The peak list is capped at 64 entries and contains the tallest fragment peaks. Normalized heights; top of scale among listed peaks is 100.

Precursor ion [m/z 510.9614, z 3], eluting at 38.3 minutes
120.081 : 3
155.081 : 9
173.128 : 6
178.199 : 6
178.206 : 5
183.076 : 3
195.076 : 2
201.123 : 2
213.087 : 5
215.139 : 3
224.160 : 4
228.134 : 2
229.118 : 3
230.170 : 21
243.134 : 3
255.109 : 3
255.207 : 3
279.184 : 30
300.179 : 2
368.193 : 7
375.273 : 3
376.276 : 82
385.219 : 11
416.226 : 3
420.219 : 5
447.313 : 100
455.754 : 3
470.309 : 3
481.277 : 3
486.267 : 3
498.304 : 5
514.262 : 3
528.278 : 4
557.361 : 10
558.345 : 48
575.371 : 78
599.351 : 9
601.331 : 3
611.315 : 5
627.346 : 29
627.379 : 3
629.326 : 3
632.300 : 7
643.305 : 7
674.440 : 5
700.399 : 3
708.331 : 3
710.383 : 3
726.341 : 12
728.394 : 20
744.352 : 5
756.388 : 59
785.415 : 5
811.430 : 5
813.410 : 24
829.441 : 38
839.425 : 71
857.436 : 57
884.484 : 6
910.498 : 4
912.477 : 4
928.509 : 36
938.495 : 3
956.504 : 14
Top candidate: LDRLEETVQAK(+229.16)
Certainty: high
Modified residues: a TMT 6/10/11-plex tag on K11
Chemical formula: C63[13C]4H116N17[15N]O22
Bonds covered: 9 of 10
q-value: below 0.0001
Protein match: Coronin-1A (Coro1a, O89053)
Position in protein: 451-461
Fragment matches:
201.123 a2
215.139 int(LE-CO)
224.160 y2++
228.134 int(VQ)
229.118 b2
230.170 whole tag
243.134 int(LE)
368.193 b3-NH3
376.276 y1
385.219 b3
420.219 b7-H2O++
447.313 y2
470.309 a4
481.277 b4-NH3
498.304 b4
514.262 int(DRLE)
528.278 int(RLEE)
557.361 y3-H2O
558.345 y3-NH3
575.371 y3
599.351 a5
627.346 b5
674.440 y4
728.394 a6
756.388 b6
829.441 a7
839.425 b7-H2O
857.436 b7
928.509 a8
938.495 b8-H2O
956.504 b8

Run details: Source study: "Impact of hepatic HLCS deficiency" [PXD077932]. The sample originates from Mus musculus. Recorded for this sample: run type: fraction series; material: liver; genotype: Hlcs floxed; time: 24 h fasted; tmt mix: eGFP-injected control and iCre-injected Hlcs liver knockout; fraction: 12. Peptides were produced with trypsin as the protease. Instrument: Orbitrap Fusion Lumos, HCD.